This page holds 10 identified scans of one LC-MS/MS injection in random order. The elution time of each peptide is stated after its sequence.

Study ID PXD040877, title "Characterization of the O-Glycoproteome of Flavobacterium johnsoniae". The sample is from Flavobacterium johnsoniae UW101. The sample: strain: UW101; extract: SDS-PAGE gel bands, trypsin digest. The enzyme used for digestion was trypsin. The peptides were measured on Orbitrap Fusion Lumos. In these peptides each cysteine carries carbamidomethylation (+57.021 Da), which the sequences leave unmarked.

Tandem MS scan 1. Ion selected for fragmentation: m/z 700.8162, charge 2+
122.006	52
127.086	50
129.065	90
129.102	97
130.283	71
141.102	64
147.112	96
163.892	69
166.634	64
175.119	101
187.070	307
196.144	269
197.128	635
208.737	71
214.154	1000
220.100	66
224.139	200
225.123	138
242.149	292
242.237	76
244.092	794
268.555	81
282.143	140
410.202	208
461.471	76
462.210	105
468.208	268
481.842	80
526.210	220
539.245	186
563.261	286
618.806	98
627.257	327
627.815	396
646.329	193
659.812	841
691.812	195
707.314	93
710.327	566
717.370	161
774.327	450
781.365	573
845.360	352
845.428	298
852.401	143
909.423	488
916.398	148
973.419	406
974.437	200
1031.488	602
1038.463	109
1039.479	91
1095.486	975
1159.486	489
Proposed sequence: QIGEGAAFTGM(+15.99)M(+15.99)R
Confidence: 0.99
Fragment annotation: y1 at 175.12 | y4 at 526.21 | y5 at 627.26 | y6 at 774.33 | y7 at 845.36 | y8 at 916.40 | y9 at 973.42 | y11 at 1159.49 | b2 at 242.15 | y4-CH4SO at 462.21 | y5-CH4SO at 563.26 | y6-CH4SO at 710.33 | y7-CH4SO at 781.37 | y8-CH4SO at 852.40 | y9-CH4SO at 909.42 | y10-CH4SO at 1038.46 | y11-CH4SO at 1095.49 | b2-H2O at 224.14 | b2-NH3 at 225.12 | b3-NH3 at 282.14 | b4-H2O at 410.20 | b5-NH3 at 468.21 | b6-NH3 at 539.25 | a2 at 214.15 | prec-H2O²⁺ at 691.81 | int(GEG) at 244.09
Elution time: 28.3 minutes

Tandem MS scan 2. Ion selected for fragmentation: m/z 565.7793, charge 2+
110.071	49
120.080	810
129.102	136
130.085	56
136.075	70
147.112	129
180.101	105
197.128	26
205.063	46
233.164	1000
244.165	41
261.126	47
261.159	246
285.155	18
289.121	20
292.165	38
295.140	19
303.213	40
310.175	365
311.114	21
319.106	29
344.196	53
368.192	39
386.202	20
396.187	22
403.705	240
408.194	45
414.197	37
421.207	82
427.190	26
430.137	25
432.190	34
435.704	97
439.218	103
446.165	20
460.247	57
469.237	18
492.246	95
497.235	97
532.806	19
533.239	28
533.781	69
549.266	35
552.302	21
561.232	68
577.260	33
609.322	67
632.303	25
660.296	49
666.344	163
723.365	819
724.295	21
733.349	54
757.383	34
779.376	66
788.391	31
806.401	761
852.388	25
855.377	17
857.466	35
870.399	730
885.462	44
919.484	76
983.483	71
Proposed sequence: FLM(+15.99)GGGLEYK
Confidence: 0.99
Fragment annotation: y1 at 147.11 | y2 at 310.18 | y3 at 439.22 | y4 at 552.30 | y5 at 609.32 | y6 at 666.34 | y7 at 723.37 | y8 at 870.40 | y8²⁺ at 435.70 | y9 at 983.48 | y9²⁺ at 492.25 | b2 at 261.16 | b3 at 408.19 | y1-H2O at 129.10 | y1-NH3 at 130.09 | y2-H2O at 292.17 | y3-H2O at 421.21 | y8-CH4SO at 806.40 | y8-H2O at 852.39 | y8-CH4SO²⁺ at 403.71 | y8-NH3²⁺ at 427.19 | y9-CH4SO at 919.48 | y9-CH4SO²⁺ at 460.25 | b3-CH4SO at 344.20 | b8-CH4SO at 757.38 | a2 at 233.16 | prec-CH4SO²⁺ at 533.78 | int(M(+15.99)G) at 205.06 | int(LM(+15.99)) at 261.13 | int(GGGL) at 285.16 | int(M(+15.99)GGG) at 319.11 | F immonium at 120.08 | Y immonium at 136.08
Elution time: 32.8 minutes

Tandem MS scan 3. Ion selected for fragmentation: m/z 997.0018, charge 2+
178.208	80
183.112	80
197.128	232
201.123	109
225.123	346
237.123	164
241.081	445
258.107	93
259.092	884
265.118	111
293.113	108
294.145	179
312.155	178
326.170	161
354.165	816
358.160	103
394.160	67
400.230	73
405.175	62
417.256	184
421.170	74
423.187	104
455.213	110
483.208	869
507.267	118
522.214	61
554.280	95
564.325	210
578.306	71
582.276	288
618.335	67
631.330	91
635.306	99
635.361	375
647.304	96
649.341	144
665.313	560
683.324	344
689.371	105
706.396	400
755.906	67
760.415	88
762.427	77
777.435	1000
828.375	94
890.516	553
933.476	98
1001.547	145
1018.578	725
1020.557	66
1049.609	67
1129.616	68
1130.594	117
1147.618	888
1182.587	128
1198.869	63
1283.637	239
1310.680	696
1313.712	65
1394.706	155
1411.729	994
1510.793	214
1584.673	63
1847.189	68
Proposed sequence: (-17.03)-QLEEVTYEQIAAAFNRK
Confidence: 0.99
Fragment annotation: y3 at 417.26 | y4 at 564.33 | y5 at 635.36 | y6 at 706.40 | y7 at 777.44 | y8 at 890.52 | y9 at 1018.58 | y10 at 1147.62 | y11 at 1310.68 | y12 at 1411.73 | y13 at 1510.79 | y13²⁺ at 755.91 | b2 at 225.12 | b3 at 354.17 | b4 at 483.21 | b5 at 582.28 | b6 at 683.32 | y3-NH3 at 400.23 | y5-NH3 at 618.34 | y6-NH3 at 689.37 | y7-NH3 at 760.42 | y9-NH3 at 1001.55 | y10-H2O at 1129.62 | y10-NH3 at 1130.59 | y12-NH3 at 1394.71 | b6-H2O at 665.31 | b7-H2O at 828.38 | a2 at 197.13 | a3 at 326.17 | a4 at 455.21 | a5 at 554.28 | int(VT-H2O) at 183.11 | int(VT) at 201.12 | int(TY-CO) at 237.12 | int(EE-H2O) at 241.08 | int(EQ) at 258.11 | int(EE) at 259.09 | int(TY) at 265.12 | int(YE) at 293.11 | int(EEV) at 358.16 | int(TYE) at 394.16 | int(YEQ) at 421.17 | int(TYEQ) at 522.21
Elution time: 52.4 minutes

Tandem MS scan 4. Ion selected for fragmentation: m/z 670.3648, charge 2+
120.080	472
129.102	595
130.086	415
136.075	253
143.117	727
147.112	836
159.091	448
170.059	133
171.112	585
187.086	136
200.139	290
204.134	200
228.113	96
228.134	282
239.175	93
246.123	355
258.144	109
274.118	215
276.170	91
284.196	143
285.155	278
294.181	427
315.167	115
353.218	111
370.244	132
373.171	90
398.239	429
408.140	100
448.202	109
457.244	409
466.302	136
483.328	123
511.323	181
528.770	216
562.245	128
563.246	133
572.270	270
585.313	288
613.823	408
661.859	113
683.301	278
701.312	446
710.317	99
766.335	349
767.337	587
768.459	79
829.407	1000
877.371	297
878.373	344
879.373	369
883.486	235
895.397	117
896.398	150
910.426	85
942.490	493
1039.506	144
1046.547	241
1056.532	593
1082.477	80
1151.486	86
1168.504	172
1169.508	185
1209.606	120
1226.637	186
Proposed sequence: LGLNIKEDYFK
Confidence: 0.99
Fragment annotation: y1 at 147.11 | y2 at 294.18 | y3 at 457.24 | y4 at 572.27 | y5 at 701.31 | y6 at 829.41 | y7 at 942.49 | y8 at 1056.53 | y8²⁺ at 528.77 | y9²⁺ at 585.31 | y10 at 1226.64 | y10²⁺ at 613.82 | b2 at 171.11 | b3 at 284.20 | b4 at 398.24 | b5 at 511.32 | b7 at 768.46 | b8 at 883.49 | b9 at 1046.55 | y1-H2O at 129.10 | y1-NH3 at 130.09 | y2-H2O at 276.17 | y5-H2O at 683.30 | y8-NH3 at 1039.51 | y10-NH3 at 1209.61 | a2 at 143.12 | a4 at 370.24 | a5 at 483.33 | int(LN-CO) at 200.14 | int(LN) at 228.13 | int(GLN) at 285.16 | int(KED) at 373.17 | int(EDY) at 408.14 | F immonium at 120.08 | Y immonium at 136.08
Likely also present: GISWQGFNDEGK [z=2] - y2 at 204.13 | b3 at 258.14 | y4 at 448.20 | y5 at 562.25 | y7 at 766.34
Elution time: 36.5 minutes

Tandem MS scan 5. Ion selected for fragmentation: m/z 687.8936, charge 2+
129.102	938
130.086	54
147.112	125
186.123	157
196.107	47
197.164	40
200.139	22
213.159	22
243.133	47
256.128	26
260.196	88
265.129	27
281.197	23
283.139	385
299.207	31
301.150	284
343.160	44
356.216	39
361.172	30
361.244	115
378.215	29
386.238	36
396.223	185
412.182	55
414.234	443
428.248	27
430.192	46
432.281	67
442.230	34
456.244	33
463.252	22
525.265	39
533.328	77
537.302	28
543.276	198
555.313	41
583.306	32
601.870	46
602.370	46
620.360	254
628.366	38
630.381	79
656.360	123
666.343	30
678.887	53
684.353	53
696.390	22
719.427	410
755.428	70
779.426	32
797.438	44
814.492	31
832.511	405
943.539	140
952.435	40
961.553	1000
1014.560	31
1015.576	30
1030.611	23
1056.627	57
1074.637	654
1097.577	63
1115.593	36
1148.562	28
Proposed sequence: DGKIEIVSTATIK
Confidence: 0.99
Fragment annotation: y1 at 147.11 | y2 at 260.20 | y3 at 361.24 | y4 at 432.28 | y5 at 533.33 | y6 at 620.36 | y7 at 719.43 | y8 at 832.51 | y9 at 961.55 | y10 at 1074.64 | y11²⁺ at 601.87 | y12²⁺ at 630.38 | b3 at 301.15 | b4 at 414.23 | b5 at 543.28 | b6 at 656.36 | b7 at 755.43 | b7²⁺ at 378.22 | b11 at 1115.59 | y1-H2O at 129.10 | y1-NH3 at 130.09 | y9-H2O at 943.54 | y10-H2O at 1056.63 | b3-H2O at 283.14 | b4-H2O at 396.22 | b5-H2O at 525.27 | b9-H2O²⁺ at 463.25 | b11-H2O at 1097.58 | a4 at 386.24 | a6 at 628.37 | prec-H2O²⁺ at 678.89 | int(GK) at 186.12 | int(IV) at 213.16 | int(IE) at 243.13 | int(GKI) at 299.21 | int(IEI) at 356.22 | int(STAT) at 361.17 | int(GKIE) at 428.25 | y11²⁺ M+1 at 602.37
Elution time: 32.2 minutes

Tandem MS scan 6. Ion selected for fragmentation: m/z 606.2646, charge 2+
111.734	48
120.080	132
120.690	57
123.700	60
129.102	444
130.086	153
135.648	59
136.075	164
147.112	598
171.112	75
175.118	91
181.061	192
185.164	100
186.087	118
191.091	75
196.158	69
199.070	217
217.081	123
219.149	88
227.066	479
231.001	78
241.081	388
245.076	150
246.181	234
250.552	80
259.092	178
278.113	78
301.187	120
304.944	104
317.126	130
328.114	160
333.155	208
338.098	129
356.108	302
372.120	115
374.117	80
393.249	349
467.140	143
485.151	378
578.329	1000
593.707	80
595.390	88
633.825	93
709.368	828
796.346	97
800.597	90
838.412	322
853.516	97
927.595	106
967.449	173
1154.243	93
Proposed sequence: EDEEMGQFVK
Confidence: 0.99
Fragment annotation: y1 at 147.11 | y2 at 246.18 | y3 at 393.25 | y5 at 578.33 | y6 at 709.37 | y7 at 838.41 | y8 at 967.45 | b2 at 245.08 | b3 at 374.12 | y1-H2O at 129.10 | y1-NH3 at 130.09 | b2-H2O at 227.07 | b3-H2O at 356.11 | b4-H2O at 485.15 | a2 at 217.08 | int(GQ) at 186.09 | int(EE-H2O) at 241.08 | int(EE) at 259.09 | int(MGQ) at 317.13 | int(GQF) at 333.16 | F immonium at 120.08
Elution time: 31.9 minutes

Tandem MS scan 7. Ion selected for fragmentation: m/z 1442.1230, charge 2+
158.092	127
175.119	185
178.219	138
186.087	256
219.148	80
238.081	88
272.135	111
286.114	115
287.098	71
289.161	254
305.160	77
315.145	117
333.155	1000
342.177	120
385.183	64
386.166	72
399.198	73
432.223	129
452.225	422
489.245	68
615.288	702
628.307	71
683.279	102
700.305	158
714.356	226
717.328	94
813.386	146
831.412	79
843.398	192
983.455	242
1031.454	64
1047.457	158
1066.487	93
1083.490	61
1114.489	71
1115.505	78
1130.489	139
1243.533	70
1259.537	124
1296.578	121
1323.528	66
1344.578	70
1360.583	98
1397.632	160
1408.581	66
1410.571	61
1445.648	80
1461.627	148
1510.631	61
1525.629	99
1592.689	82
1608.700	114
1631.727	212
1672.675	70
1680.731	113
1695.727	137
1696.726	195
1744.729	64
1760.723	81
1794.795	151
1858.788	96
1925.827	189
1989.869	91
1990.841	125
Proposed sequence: NAFVGNNIMYSFTTEM(+15.99)GM(+15.99)EVYYNR
Confidence: 0.95
Fragment annotation: y1 at 175.12 | y2 at 289.16 | y3 at 452.23 | y4 at 615.29 | y5 at 714.36 | y6 at 843.40 | y8 at 1047.46 | y10 at 1323.53 | y12 at 1525.63 | b2 at 186.09 | b3 at 333.16 | b4 at 432.22 | b5 at 489.25 | b7 at 717.33 | y2-NH3 at 272.14 | y8-CH4SO at 983.46 | y9-CH4SO at 1130.49 | y10-CH4SO at 1259.54 | y11-CH4SO at 1360.58 | y12-CH4SO at 1461.63 | y13-CH4SO at 1608.70 | y14-CH4SO at 1695.73 | y15-CH4SO at 1858.79 | b3-H2O at 315.15 | b7-NH3 at 700.31 | b8-NH3 at 813.39 | a2 at 158.09 | a3 at 305.16 | int(GNN) at 286.11 | int(NNI) at 342.18 | int(VGNN) at 385.18 | int(GNNI) at 399.20 | y14-CH4SO M+1 at 1696.73
Elution time: 50.0 minutes

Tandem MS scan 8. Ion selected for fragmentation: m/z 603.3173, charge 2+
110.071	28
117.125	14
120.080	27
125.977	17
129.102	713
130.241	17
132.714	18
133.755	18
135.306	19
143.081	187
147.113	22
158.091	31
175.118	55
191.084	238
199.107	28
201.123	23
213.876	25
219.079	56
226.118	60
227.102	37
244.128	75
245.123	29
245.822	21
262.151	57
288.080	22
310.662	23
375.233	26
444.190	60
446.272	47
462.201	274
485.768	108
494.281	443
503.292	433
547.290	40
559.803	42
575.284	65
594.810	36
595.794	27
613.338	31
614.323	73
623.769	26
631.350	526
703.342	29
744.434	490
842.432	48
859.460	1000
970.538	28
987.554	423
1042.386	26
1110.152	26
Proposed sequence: SMKDIQGALSR
Confidence: 0.99
Fragment annotation: y1 at 175.12 | y2 at 262.15 | y3 at 375.23 | y4 at 446.27 | y5 at 503.29 | y6 at 631.35 | y7 at 744.43 | y8 at 859.46 | y9 at 987.55 | y9²⁺ at 494.28 | y10²⁺ at 559.80 | b2 at 219.08 | b4 at 462.20 | b5 at 575.28 | b6 at 703.34 | y1-NH3 at 158.09 | y2-NH3 at 245.12 | y6-H2O at 613.34 | y6-NH3 at 614.32 | y8-NH3 at 842.43 | y9-NH3²⁺ at 485.77 | b4-H2O at 444.19 | a2 at 191.08 | a5 at 547.29 | prec-NH3²⁺ at 594.81 | int(LS) at 201.12 | int(KD) at 244.13
Elution time: 27.7 minutes

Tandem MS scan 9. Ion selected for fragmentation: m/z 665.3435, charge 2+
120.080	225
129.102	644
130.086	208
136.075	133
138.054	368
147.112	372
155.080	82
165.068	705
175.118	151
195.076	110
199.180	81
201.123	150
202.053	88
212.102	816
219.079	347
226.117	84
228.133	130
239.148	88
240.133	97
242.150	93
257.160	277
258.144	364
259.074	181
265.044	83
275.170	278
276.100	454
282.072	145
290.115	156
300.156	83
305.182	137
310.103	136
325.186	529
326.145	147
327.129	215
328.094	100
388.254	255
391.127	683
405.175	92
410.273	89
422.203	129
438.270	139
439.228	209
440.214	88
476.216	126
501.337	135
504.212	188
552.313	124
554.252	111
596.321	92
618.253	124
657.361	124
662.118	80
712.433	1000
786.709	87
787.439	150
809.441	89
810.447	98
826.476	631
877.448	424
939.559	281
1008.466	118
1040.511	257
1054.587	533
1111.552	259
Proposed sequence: M(+15.99)QDINPNLIQK
Confidence: 0.99
Fragment annotation: y1 at 147.11 | y2 at 275.17 | y3 at 388.25 | y4 at 501.34 | y6 at 712.43 | y7 at 826.48 | y8 at 939.56 | y9 at 1054.59 | b2 at 276.10 | b3 at 391.13 | b4 at 504.21 | b5 at 618.25 | y1-H2O at 129.10 | y1-NH3 at 130.09 | y2-H2O at 257.16 | y2-NH3 at 258.14 | b2-CH4SO at 212.10 | b2-NH3 at 259.07 | b3-CH4SO at 327.13 | b4-CH4SO at 440.21 | b5-CH4SO at 554.25 | a4 at 476.22 | int(INP) at 325.19 | int(NPN) at 326.15 | int(PNLI) at 438.27 | int(INPN) at 439.23
Elution time: 30.6 minutes

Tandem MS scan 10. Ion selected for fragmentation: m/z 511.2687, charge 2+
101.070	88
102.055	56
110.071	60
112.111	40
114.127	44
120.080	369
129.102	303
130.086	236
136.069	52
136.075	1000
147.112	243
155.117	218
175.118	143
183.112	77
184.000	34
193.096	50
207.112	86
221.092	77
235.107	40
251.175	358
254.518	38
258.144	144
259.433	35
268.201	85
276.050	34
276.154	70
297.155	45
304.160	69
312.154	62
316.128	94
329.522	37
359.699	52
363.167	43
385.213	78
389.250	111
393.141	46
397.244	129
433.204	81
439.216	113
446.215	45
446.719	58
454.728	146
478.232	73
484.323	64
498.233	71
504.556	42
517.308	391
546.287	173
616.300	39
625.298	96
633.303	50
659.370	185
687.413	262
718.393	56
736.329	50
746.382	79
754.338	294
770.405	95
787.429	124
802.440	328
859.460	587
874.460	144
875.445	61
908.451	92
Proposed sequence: FSQLIEER
Confidence: 0.99
Fragment annotation: y1 at 175.12 | y2 at 304.16 | y3 at 433.20 | y4 at 546.29 | y5 at 659.37 | y6 at 787.43 | y7 at 874.46 | b2 at 235.11 | b3 at 363.17 | y6-NH3 at 770.41 | y6-H2O²⁺ at 385.21 | a2 at 207.11 | Q immonium at 101.07 | E immonium at 102.06 | F immonium at 120.08
Elution time: 30.4 minutes